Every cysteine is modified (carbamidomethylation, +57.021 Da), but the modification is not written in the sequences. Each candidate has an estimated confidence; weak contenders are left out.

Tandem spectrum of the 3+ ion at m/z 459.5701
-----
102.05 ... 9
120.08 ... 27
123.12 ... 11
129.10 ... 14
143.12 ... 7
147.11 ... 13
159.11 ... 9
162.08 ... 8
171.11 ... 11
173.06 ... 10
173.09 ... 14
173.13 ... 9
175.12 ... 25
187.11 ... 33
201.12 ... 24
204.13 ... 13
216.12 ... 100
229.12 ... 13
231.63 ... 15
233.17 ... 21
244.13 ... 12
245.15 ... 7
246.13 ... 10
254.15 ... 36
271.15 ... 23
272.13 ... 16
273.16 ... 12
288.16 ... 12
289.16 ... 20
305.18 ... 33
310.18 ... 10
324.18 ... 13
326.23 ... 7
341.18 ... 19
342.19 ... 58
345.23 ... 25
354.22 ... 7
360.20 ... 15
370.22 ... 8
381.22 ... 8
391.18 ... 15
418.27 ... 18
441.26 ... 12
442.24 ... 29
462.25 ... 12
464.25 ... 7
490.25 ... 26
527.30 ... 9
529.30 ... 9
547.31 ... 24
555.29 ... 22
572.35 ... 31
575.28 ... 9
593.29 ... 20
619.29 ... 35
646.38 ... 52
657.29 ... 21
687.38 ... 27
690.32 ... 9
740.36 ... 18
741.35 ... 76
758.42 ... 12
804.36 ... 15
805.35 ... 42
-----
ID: RM(+15.99)SVEADINGLR
Reliability: confident
Explained intensity: 32%; Cleavage: one end was not made by the enzyme
Assignments: imm. E at 102.05; y1+ at 175.12; y3+ at 345.23; b3+ at 391.18; y4-H2O+ at 441.26; y4-NH3+ at 442.24; a4+ at 462.25; b4+ at 490.25; b5-CH4SO+ at 555.29; y5+ at 572.35; b5+ at 619.29; y6+ at 687.38; b6+ at 690.32; b7-CH4SO+ at 741.35; y7+ at 758.42; b7+ at 805.35

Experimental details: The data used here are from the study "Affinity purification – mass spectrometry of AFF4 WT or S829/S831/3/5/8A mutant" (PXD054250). Sample from Homo sapiens. Conditions of this sample: strain: HEK293T; material: cells; treatment: insulin; dose: 100 nM; time: 30 min; extract: anti-FLAG immunoprecipitation. The protein sample was treated with trypsin for digestion. Spectra were acquired on Orbitrap Fusion Lumos. The software merged each recognised isotope cluster into one peak at charge 1.